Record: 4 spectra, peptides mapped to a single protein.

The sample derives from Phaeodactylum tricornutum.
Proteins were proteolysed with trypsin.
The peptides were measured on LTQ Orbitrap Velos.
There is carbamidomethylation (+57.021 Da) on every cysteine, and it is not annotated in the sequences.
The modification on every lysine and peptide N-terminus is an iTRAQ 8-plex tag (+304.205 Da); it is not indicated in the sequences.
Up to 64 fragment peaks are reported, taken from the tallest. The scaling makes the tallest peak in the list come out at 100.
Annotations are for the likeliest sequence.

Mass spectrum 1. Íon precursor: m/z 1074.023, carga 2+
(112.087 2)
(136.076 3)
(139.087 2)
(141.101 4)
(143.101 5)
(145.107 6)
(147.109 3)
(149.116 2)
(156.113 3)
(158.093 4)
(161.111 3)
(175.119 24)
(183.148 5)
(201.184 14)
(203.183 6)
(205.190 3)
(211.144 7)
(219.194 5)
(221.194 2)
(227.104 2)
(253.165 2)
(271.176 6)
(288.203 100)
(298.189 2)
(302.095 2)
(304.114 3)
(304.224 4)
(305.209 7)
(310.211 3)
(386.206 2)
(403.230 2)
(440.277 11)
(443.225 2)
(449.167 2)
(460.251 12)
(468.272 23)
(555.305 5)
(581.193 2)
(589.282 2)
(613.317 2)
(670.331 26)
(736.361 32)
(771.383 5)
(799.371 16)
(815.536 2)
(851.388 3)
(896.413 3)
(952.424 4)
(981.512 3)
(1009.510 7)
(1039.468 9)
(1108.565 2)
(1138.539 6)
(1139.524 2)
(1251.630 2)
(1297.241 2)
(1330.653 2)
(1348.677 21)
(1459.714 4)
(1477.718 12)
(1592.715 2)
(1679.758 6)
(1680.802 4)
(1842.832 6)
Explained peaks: 112.087 -> imm R-NH3, 136.076 -> imm Y, 158.093 -> y1-NH3+, 175.119 -> y1+, 183.148 -> int. PL-CO, 211.144 -> int. PL, 227.104 -> int. EP, 271.176 -> y2-NH3+, 288.203 -> y2+, 302.095 -> int. EGD, 304.114 -> int. STD, 310.211 -> int. PLV, 386.206 -> y3-NH3+, 403.230 -> y3+, 440.277 -> a1+, 443.225 -> y4-NH3+, 449.167 -> int. DFEG, 460.251 -> y4+, 468.272 -> b1+, 555.305 -> b2+, 613.317 -> int. PLVSTD, 670.331 -> b3+, 736.361 -> y6+, 771.383 -> a4+, 799.371 -> b4+, 851.388 -> y7+, 896.413 -> b5+, 952.424 -> y8+, 981.512 -> a6+, 1009.510 -> b6+, 1039.468 -> y9+, 1108.565 -> b7+, 1138.539 -> y10+, 1251.630 -> y11+, 1330.653 -> y12-H2O+, 1348.677 -> y12+, 1459.714 -> y13-H2O+, 1477.718 -> y13+, 1592.715 -> y14+, 1679.758 -> y15+
Ranked matches:
  YSDEPLVSTDFEGDLR (secure)

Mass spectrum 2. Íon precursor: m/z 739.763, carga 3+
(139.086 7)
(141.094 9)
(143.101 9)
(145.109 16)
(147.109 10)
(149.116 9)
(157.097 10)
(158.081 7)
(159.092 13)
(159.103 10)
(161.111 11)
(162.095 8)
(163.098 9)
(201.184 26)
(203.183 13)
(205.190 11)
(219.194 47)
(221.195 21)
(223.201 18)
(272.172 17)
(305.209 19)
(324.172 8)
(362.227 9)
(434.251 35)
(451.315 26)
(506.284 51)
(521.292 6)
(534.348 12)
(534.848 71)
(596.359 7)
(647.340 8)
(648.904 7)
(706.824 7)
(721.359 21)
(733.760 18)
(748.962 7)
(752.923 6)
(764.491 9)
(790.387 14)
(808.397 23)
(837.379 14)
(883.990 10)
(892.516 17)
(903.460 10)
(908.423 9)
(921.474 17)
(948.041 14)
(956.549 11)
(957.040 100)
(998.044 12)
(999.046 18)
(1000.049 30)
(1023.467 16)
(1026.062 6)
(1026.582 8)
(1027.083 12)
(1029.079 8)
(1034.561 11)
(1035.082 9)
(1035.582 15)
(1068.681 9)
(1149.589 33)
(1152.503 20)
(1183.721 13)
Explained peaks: 305.209 -> cleaved tag, 434.251 -> b1+, 451.315 -> y1+, 521.292 -> b2+, 534.848 -> y5++, 648.904 -> y7++, 721.359 -> b4+, 733.760 -> p-H2O+++, 748.962 -> y9++, 790.387 -> b5-H2O+, 808.397 -> b5+, 883.990 -> b12++, 892.516 -> y12++, 903.460 -> b6-H2O+, 921.474 -> b6+, 1034.561 -> b7+, 1068.681 -> y5+, 1149.589 -> b8+, 1183.721 -> y6+
Ranked matches:
  ESAQ(deam)SIIDGGAKK (secure)

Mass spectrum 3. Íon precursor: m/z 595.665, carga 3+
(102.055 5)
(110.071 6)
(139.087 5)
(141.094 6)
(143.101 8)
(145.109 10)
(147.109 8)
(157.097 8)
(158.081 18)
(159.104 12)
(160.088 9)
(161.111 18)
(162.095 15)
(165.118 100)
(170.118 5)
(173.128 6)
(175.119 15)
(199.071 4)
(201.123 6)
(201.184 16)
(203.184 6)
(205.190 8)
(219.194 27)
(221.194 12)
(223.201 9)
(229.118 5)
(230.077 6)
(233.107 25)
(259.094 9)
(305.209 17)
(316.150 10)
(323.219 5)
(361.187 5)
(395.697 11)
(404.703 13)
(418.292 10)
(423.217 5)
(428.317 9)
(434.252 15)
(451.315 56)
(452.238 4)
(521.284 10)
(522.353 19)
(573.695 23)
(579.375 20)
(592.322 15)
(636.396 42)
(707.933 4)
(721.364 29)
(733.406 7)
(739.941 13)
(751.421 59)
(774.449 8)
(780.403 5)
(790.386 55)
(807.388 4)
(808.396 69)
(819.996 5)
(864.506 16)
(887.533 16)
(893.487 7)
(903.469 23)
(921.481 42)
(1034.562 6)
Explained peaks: 102.055 -> imm E, 173.128 -> int. SI-CO, 201.123 -> int. SI, 229.118 -> int. ID, 230.077 -> int. DGG, 305.209 -> cleaved tag, 434.252 -> b1+, 451.315 -> y1+, 521.284 -> b2+, 522.353 -> y2+, 579.375 -> y3+, 592.322 -> b3+, 636.396 -> y4+, 721.364 -> b4+, 733.406 -> y5-H2O+, 751.421 -> y5+, 780.403 -> a5+, 790.386 -> b5-H2O+, 808.396 -> b5+, 864.506 -> y6+, 893.487 -> a6+, 903.469 -> b6-H2O+, 921.481 -> b6+, 1034.562 -> b7+
Ranked matches:
  ESAQ(deam)SIIDGGAK (secure)

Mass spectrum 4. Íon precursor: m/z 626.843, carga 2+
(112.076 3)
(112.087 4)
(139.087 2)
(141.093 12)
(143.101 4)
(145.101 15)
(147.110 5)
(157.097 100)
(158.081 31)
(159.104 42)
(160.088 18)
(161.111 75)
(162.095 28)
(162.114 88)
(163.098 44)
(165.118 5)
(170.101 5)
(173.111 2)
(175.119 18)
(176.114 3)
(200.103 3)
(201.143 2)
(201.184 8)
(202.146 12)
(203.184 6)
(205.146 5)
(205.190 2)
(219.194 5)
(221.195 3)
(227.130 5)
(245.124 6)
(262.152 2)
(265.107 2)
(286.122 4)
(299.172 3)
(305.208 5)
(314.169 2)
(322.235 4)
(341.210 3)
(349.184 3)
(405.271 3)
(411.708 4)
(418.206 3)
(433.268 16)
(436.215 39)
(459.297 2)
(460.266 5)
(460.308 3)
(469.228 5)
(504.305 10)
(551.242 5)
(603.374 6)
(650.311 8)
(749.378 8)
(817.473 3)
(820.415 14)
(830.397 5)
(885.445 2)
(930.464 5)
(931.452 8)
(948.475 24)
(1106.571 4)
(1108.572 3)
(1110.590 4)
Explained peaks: 112.087 -> imm R-NH3, 175.119 -> y1+, 245.124 -> y2-NH3+, 262.152 -> y2+, 349.184 -> y3+, 418.206 -> y4-H2O+, 433.268 -> b1+, 436.215 -> y4+, 504.305 -> b2+, 551.242 -> y5+, 603.374 -> b3+, 650.311 -> y6+, 749.378 -> y7+, 817.473 -> b5+, 820.415 -> y8+
Ranked matches:
  QAVVDSSSR (secure)

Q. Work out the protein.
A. Glyceraldehyde-3-phosphate dehydrogenase (GapC1, Q9M7R4).

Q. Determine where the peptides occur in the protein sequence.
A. ESAQSIIDGGAK (144-155), ESAQSIIDGGAKK (144-156), QAVVDSSSR (224-232), YSDEPLVSTDFEGDLR (315-330).

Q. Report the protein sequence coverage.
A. Of 379 residues, they cover 38 (10%).